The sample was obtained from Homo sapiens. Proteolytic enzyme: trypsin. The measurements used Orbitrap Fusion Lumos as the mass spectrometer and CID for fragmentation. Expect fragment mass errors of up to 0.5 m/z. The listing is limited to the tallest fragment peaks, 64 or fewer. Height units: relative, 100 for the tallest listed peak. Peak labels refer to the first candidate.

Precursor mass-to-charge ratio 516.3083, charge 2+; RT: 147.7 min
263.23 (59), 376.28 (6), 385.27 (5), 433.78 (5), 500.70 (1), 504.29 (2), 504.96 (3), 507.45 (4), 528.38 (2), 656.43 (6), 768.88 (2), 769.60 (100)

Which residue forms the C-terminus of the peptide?
It is phenylalanine (F).

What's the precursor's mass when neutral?
Taking the proton mass 1.00728 off the m/z and then multiplying by 2 gives 1030.602 Da.

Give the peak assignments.
263.23 y2 +PF, 376.28 y3 +I, 504.29 y4 +Q, 528.38 b3 +(tmt)-QAV, 656.43 b4 +Q, 769.60 b5 +I, 507.45 precursor-H2O²⁺

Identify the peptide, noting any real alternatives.
(tmt)-QAVQIPF, 98%

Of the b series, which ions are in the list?
b3, b4 and b5.

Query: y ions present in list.
y2, y3 and y4.